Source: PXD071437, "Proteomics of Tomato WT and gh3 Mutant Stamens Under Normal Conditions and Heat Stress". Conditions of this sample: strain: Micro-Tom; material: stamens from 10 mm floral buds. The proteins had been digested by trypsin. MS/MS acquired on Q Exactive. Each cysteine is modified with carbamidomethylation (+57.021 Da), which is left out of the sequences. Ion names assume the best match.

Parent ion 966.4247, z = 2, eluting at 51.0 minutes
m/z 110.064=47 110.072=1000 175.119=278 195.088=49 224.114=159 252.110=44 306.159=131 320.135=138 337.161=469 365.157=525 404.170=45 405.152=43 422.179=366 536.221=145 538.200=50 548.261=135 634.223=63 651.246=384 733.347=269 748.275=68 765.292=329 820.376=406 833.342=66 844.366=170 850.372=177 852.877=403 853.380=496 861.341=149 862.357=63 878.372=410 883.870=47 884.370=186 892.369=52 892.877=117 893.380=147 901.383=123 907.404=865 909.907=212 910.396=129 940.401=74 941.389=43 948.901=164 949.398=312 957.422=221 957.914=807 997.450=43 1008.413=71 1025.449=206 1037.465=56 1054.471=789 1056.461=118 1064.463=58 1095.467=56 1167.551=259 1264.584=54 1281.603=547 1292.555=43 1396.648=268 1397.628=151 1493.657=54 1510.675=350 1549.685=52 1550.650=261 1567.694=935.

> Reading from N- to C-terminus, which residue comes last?
R = arginine.

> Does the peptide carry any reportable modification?
Yes. Reportable: acetylation on the N-terminus.

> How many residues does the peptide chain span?
The peptide is 17 residues long.

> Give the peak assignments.
175.119 -> y1 +R; 306.159 -> y2 +M; 548.261 -> y4 +NQ; 733.347 -> y6 +GQ; 820.376 -> y7 +S; 907.404 -> y8 +S; 1054.471 -> y9 +F; 1167.551 -> y10 +L; 1281.603 -> y11 +N; 1396.648 -> y12 +D; 1510.675 -> y13 +N; 1567.694 -> y14 +G; 852.877 -> y15^2+ +H; 909.907 -> y16^2+ +N; 365.157 -> b3 +[Acetyl]-ANH; 422.179 -> b4 +G; 536.221 -> b5 +N; 651.246 -> b6 +D; 765.292 -> b7 +N; 878.372 -> b8 +L; 1025.449 -> b9 +F; 1264.584 -> y11-NH3; 1493.657 -> y13-NH3; 1549.685 -> y14-H2O; 1550.650 -> y14-NH3; 844.366 -> y15-NH3^2+; 901.383 -> y16-NH3^2+; 404.170 -> b4-H2O; 405.152 -> b4-NH3; 634.223 -> b6-NH3; 748.275 -> b7-NH3; 861.341 -> b8-NH3; 1008.413 -> b9-NH3; 337.161 -> a3; 997.450 -> a9; 957.422 -> prec-H2O^2+; 957.914 -> prec-NH3^2+; 195.088 -> int. HG; 224.114 -> int. NH-CO; 252.110 -> int. NH; 110.072 -> immonium H; 853.380 -> y15^2+ isotope

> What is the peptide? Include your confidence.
{"[Acetyl]-ANHGNDNLFSSGQNQMR": 0.99}

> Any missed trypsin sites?
The peptide contains none.

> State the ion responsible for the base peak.
The m/z 110.072 peak is immonium H, meaning the immonium ion of histidine.